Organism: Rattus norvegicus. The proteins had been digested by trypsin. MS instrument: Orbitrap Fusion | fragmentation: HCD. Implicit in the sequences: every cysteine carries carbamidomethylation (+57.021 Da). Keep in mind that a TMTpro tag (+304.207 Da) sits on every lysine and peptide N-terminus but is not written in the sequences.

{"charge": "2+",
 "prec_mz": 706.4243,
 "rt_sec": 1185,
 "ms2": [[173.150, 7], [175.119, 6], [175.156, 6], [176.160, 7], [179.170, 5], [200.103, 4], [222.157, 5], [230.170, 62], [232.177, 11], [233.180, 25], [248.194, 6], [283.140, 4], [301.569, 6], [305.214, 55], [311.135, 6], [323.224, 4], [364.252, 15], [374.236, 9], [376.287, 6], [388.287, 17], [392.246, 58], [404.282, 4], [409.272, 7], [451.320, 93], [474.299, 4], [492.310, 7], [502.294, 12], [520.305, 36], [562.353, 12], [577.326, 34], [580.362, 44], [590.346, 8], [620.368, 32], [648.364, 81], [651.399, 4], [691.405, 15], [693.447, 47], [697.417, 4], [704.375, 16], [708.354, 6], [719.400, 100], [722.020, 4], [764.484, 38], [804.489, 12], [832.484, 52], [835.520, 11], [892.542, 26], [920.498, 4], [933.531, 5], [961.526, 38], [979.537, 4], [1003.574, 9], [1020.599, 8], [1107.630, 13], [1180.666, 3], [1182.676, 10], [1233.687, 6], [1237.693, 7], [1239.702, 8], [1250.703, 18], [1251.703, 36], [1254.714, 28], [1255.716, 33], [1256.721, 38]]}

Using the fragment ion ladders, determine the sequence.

Precursor record: m/z 706.4243 | charge 2+ | neutral mass 1410.834 Da.

Starting from water plus a proton (19.018), the y series reads from the C-terminus:
y1 451.320: +432.302 = K(+304.21)
y2 580.362: +129.042 = E
y3 693.447: +113.085 = L/I
y4 764.484: +71.037 = A
y5 835.520: +71.036 = A
y6 892.542: +57.022 = G
y7 1020.599: +128.057 = Q
From the end of the y ladder to the whole peptide (MH+): 391.24 = S with the terminal +304.21

Start at 1.007 (a proton) and follow the b series from the N-terminus:
b1 392.246: +391.239 = S with the terminal +304.21
b2 520.305: +128.059 = Q
b3 577.326: +57.021 = G
b4 648.364: +71.038 = A
b5 719.400: +71.036 = A
b6 832.484: +113.084 = L/I
b7 961.526: +129.042 = E
What remains between the final b ion and the whole peptide (MH+, less water)? 432.30 = K(+304.21)

We match the spectrum to SQGAALEK, calculated mass 1410.833 Da. Caveat: nothing in these steps tells L from I.

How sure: 99%
Ions assigned:
  719.400 b5
  451.320 y1
  648.364 b4
  392.246 b1
  305.214 cleaved tag
  832.484 b6
  693.447 y3
  580.362 y2
  961.526 b7
  764.484 y4
  520.305 b2
  577.326 b3
  620.368 a4
  892.542 y6
  691.405 a5
  364.252 a1
  562.353 y2-H2O
  804.489 a6
  502.294 b2-H2O
  835.520 y5
  374.236 y4-NH3++
  1003.574 y7-NH3
  1020.599 y7
  492.310 a2
  933.531 a7
  200.103 internal GAA
  697.417 precursor-H2O++